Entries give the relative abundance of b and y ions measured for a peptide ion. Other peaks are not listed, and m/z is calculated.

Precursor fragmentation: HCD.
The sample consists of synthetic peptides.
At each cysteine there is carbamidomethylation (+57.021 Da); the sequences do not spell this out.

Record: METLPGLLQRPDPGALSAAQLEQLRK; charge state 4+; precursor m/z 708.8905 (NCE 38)
147.113 1063 "y1", 261.090 10000 "b2", 303.214 1036 "y2", 362.138 6714 "b3", 416.298 498 "y3", 457.775 233 "y7^2", 493.293 485 "y8^2", 528.812 396 "y9^2", 544.357 2433 "y4", 572.328 521 "y10^2",
628.870 215 "y11^2", 673.399 4072 "y5", 741.425 765 "y14^2", 786.483 4536 "y6", 786.780 454 "y22^3", 914.542 3298 "y7", 925.516 629 "y17^2", 985.579 4199 "y8", 989.545 472 "y18^2", 1046.087 786 "y19^2",
1056.616 2473 "y9", 1102.629 2776 "y20^2", 1131.140 1021 "y21^2", 1143.648 3894 "y10", 1179.666 1467 "y22^2", 1256.732 791 "y11", 1481.844 1903 "y14"

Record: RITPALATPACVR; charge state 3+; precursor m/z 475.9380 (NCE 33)
175.119 787 "y1", 234.650 239 "b4^2", 270.169 75 "b5^2", 274.187 283 "y2", 301.658 3547 "y5^2", 326.711 231 "b6^2", 352.181 385 "y6^2", 362.229 246 "b7^2", 371.240 1108 "b3", 412.753 362 "b8^2",
434.218 1108 "y3", 505.255 2720 "y4", 539.330 6929 "b5", 602.308 10000 "y5", 652.414 5254 "b6", 703.356 1705 "y6", 723.451 3701 "b7", 774.393 989 "y7", 824.499 613 "b8", 887.477 72 "y8"

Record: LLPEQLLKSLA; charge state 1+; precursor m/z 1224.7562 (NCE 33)
227.175 784 "b2", 418.266 2542 "y4", 453.271 352 "b4", 531.350 1050 "y5", 581.329 10000 "b5", 644.434 634 "y6", 694.413 6562 "b6", 772.493 264 "y7", 807.497 2003 "b7", 935.592 427 "b8",
998.588 2070 "y9", 1022.624 2920 "b9", 1111.672 219 "y10", 1135.708 660 "b10"

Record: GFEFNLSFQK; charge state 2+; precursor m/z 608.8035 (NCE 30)
147.113 2971 "y1", 205.097 9463 "b2", 275.171 2242 "y2", 334.140 3188 "b3", 422.240 2817 "y3", 509.272 9258 "y4", 622.356 5220 "y5", 736.399 7744 "y6", 883.467 10000 "y7", 1012.510 6606 "y8"

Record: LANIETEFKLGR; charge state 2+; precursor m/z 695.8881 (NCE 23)
175.119 461 "y1", 185.128 1168 "b2", 232.140 1667 "y2", 299.171 5254 "b3", 345.224 1758 "y3", 412.255 2263 "b4", 473.319 1407 "y4", 490.264 172 "y8^2", 541.298 1655 "b5", 546.806 1577 "y9^2",
603.828 10000 "y10^2", 620.388 2505 "y5", 639.346 4375 "y11^2", 642.346 519 "b6", 749.430 1908 "y6", 771.388 258 "b7", 850.478 5981 "y7", 918.457 472 "b8", 979.521 8921 "y8", 1046.552 558 "b9",
1092.605 1962 "y9", 1159.636 880 "b10", 1206.648 1443 "y10"

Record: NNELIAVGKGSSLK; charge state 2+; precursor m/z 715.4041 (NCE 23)
147.113 2494 "y1", 229.093 4167 "b2", 260.197 494 "y2", 347.229 406 "y3", 358.136 7788 "b3", 434.261 424 "y4", 471.220 8530 "b4", 480.298 243 "y10^2", 491.282 1693 "y5", 536.840 551 "y11^2",
584.304 3728 "b5", 601.361 1780 "y12^2", 619.377 766 "y6", 655.341 2291 "b6", 658.383 1938 "y13^2", 676.399 7612 "y7", 754.409 2112 "b7", 775.467 4043 "y8", 811.431 286 "b8", 846.504 10000 "y9",
959.588 6440 "y10", 1072.672 2708 "y11", 1170.611 364 "b12", 1201.715 1072 "y12", 1283.695 561 "b13"

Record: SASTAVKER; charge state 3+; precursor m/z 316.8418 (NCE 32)
159.076 2252 "b2", 175.119 10000 "y1", 301.685 1250 "y5^2", 304.162 1398 "y2", 352.208 1290 "y6^2", 395.725 816 "y7^2", 432.257 6216 "y3", 531.325 5586 "y4", 602.362 7373 "y5", 703.410 1140 "y6",
790.442 469 "y7"

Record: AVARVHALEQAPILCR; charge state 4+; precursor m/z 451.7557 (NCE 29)
171.113 424 "b2", 175.119 1044 "y1", 224.620 154 "y3^2", 242.150 108 "b3", 317.693 692 "b6^2", 329.689 4050 "y5^2", 335.150 1243 "y2", 353.211 2437 "b7^2", 359.205 226 "b10^3", 398.251 133 "b4",
409.753 1503 "b8^2", 448.234 7603 "y3", 474.275 5557 "b9^2", 497.319 177 "b5", 538.304 10000 "b10^2", 550.300 138 "y9^2", 561.318 3147 "y4", 573.823 6040 "b11^2", 622.349 318 "b12^2", 634.378 952 "b6",
658.370 6514 "y5", 678.891 234 "b13^2", 705.415 909 "b7", 729.408 202 "y6", 818.500 473 "b8", 947.542 848 "b9"

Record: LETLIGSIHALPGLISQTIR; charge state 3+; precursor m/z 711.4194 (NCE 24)
175.119 190 "y1", 243.134 4404 "b2", 288.203 144 "y2", 302.674 112 "y5^2", 344.182 1882 "b3", 359.216 276 "y6^2", 389.251 245 "y3", 457.266 1532 "b4", 482.777 114 "b9^2", 492.795 5698 "y9^2",
517.309 474 "y4", 518.295 937 "b10^2", 549.338 226 "y10^2", 570.350 936 "b5", 574.837 734 "b11^2", 604.341 2208 "y5", 623.364 88 "b12^2", 627.371 102 "b6", 651.874 469 "b13^2", 653.385 591 "y12^2",
708.417 568 "b14^2", 709.928 306 "y13^2", 714.403 85 "b7", 717.425 1564 "y6", 753.444 631 "y14^2", 764.958 171 "b15^2", 781.954 7114 "y15^2", 808.475 58 "b16^2", 830.509 256 "y7", 838.496 5449 "y16^2",
887.531 637 "y8", 895.038 2456 "y17^2", 923.028 46 "b18^2", 945.562 10000 "y18^2", 964.546 54 "b9", 984.584 5879 "y9", 1010.083 882 "y19^2", 1035.583 726 "b10", 1097.668 461 "y10", 1148.667 1960 "b11",
1168.705 418 "y11", 1302.742 120 "b13", 1305.764 175 "y12", 1415.826 229 "b14", 1528.910 62 "b15"

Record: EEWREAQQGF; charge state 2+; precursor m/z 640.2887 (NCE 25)
166.086 7607 "y1", 223.108 5659 "y2", 259.092 1658 "b2", 351.166 3337 "y3", 465.209 1506 "b7^2", 529.239 1613 "b8^2", 557.749 2202 "b9^2", 601.273 1098 "b4", 730.315 1193 "b5", 801.353 4734 "b6",
835.406 1445 "y7", 929.411 10000 "b7", 1021.485 3286 "y8", 1057.470 5947 "b8", 1114.491 2396 "b9"